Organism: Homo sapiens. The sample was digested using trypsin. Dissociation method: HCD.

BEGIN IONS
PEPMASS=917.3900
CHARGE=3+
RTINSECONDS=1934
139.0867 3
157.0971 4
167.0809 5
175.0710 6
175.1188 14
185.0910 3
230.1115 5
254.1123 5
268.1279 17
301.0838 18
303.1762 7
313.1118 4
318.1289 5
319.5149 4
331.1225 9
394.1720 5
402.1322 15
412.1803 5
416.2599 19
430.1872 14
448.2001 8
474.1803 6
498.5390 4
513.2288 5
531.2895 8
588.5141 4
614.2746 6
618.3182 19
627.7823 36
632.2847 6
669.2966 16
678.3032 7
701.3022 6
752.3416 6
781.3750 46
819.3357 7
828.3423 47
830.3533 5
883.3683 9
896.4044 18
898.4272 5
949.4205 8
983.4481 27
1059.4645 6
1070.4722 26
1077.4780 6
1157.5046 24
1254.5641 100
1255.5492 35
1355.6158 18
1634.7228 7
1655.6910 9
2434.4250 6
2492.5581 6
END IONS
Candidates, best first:
#1 [+43.0058]-SSSSVTTSETQPC[+57.0215]TPSSSDYSDLQR: 0.99
Modified residues: carbamylation on the N-terminus and carbamidomethylation on C13
Calculated mass: 2749.1621 Da
Error: -5.1 ppm
Measured neutral mass: 2749.148 Da
Residues whose order the peaks leave open: S1-C13
Annotated peaks:
ion	m/z
y11	1254.5641
y6	781.3750
y11²⁺	627.7823
y8	983.4481
y9	1070.4722
y10	1157.5046
y3	416.2599
y5	618.3182
y12	1355.6158
y7	896.4044
y12-H2O²⁺	669.2966
y1	175.1188
y4	531.2895
y2	303.1762
y12²⁺	678.3032
PSSSD internal	474.1803
SS internal	175.0710
PS-H2O internal	167.0809
TQ internal	230.1115
TSE internal	318.1289
PS-CO internal	157.0971
PS internal	185.0910